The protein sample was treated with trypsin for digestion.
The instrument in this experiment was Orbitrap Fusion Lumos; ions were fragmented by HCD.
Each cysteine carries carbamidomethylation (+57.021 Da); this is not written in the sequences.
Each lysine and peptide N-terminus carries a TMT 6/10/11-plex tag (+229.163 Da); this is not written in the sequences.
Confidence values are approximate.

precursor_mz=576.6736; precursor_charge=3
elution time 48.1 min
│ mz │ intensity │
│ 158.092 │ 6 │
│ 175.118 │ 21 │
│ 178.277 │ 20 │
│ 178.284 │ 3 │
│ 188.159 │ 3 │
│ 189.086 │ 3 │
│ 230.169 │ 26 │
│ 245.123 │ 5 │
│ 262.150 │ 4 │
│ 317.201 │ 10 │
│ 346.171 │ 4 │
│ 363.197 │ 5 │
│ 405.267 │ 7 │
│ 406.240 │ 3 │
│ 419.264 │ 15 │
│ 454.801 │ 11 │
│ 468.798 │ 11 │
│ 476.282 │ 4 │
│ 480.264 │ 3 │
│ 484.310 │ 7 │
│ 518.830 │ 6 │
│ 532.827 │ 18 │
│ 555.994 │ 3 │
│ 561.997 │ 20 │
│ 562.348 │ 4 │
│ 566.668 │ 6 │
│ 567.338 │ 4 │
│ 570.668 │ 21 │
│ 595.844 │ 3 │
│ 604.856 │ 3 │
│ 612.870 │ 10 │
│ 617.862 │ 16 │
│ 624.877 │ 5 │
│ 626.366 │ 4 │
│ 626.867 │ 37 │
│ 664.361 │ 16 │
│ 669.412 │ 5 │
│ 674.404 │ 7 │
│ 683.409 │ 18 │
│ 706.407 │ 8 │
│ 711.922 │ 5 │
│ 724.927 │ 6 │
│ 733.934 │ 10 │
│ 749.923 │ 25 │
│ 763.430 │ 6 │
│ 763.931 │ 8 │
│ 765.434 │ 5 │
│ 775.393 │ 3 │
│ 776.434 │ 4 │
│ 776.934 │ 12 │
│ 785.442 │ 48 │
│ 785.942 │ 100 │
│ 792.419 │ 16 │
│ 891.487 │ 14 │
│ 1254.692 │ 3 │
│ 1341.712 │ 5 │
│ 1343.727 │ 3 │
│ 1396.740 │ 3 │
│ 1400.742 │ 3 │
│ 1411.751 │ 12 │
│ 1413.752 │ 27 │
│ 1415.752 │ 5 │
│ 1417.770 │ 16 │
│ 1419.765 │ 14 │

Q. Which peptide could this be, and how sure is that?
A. SYKVQSTITSR 99%

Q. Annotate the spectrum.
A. y1-NH3 158.092, y1 175.118, cleaved tag 230.169, y2-NH3 245.123, y2 262.150, b1 317.201, y3-NH3 346.171, y3 363.197, b3++ 419.264, b4++ 468.798, y4 476.282, b2 480.264, b5++ 532.827, b6-H2O++ 567.338, p-H2O+++ 570.668, b7-H2O++ 617.862, y9++ 624.877, b7++ 626.867, y6 664.361, b8-H2O++ 674.404, b8++ 683.409, y10++ 706.407, b9-H2O++ 724.927, b9++ 733.934, y7-NH3 775.393, y7 792.419, y8 891.487

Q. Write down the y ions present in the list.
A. y1, y2, y3, y4, y6, y7, y8, y9 and y10.

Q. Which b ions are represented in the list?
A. b1, b2, b3, b4, b5, b7, b8 and b9.

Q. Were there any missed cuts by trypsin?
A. The number of missed sites is 1: after K3.

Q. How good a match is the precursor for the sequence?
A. Error in ppm: +0.4 (calculated m/z 576.6734).